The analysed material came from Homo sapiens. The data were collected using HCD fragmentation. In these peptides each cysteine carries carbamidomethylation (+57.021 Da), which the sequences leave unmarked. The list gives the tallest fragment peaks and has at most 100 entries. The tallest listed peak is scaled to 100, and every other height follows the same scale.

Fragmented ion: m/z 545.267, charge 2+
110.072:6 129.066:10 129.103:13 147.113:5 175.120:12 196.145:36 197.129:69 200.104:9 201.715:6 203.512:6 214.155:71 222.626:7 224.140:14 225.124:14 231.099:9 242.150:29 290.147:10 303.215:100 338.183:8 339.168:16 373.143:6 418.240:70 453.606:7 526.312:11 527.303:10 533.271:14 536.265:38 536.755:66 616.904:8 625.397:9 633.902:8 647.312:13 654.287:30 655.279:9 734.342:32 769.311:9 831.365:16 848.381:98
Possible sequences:
1. QINSNDDRK (99%)
Calculated mass: 1088.5210 Da
Matched intensity: 74%
Protein match: Calcium-activated chloride channel regulator 2 (CLCA2, Q9UQC9)
Protein positions: 366-374
Taxon: Homo sapiens
Observed mass: 1088.519 Da
Stretches of unproven order: Q1-I2
Peak assignments: 129.103 -> y1-H2O; 147.113 -> y1; 214.155 -> a2; 224.140 -> b2-H2O; 225.124 -> b2-NH3; 242.150 -> b2; 303.215 -> y2; 338.183 -> b3-H2O; 339.168 -> b3-NH3; 418.240 -> y3; 533.271 -> y4; 536.265 -> precursor-H2O 2+; 536.755 -> precursor-NH3 2+; 647.312 -> y5; 654.287 -> b6-H2O; 655.279 -> b6-NH3; 734.342 -> y6; 769.311 -> b7-H2O; 831.365 -> y7-NH3; 848.381 -> y7